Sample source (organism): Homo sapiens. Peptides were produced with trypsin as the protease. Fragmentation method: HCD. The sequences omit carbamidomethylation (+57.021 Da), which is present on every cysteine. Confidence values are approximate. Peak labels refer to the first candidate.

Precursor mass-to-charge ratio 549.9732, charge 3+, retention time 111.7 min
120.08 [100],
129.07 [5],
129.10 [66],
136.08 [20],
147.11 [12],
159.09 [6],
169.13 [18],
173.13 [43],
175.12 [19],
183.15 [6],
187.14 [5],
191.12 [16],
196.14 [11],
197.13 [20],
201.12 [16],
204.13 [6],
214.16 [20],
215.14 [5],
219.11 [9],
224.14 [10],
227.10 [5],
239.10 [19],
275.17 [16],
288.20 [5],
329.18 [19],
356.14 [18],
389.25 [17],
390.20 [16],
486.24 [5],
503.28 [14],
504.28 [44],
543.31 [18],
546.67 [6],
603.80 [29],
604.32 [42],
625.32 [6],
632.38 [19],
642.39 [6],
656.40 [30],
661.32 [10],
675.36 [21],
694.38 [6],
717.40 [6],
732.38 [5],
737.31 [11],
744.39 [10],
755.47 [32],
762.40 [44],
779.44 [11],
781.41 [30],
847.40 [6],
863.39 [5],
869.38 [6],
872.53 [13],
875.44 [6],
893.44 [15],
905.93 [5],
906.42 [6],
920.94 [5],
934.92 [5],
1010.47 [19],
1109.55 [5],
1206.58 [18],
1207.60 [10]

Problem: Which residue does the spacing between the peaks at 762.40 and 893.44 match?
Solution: The gap equals 131.04 and corresponds to methionine (M), which has a residue mass of 131.04.

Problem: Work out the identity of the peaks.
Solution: {"y1 +K": 147.11, "y2 +G": 204.13, "y3 +A": 275.17, "y4 +D": 390.20, "y5 +L": 503.28, "y7 +AT": 675.36, "y8 +S": 762.40, "y9 +M": 893.44, "b5": 543.31, "b6 +I": 656.40, "b7 +V": 755.47, "y1-H2O": 129.10, "y7-H2O^2+": 329.18, "y8-H2O": 744.39, "y9-H2O": 875.44}

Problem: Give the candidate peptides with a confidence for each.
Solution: SDLKVIVMSATLDAGK
Probability: 99%
Next best: n/a

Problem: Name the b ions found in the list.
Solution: b5, b6 and b7.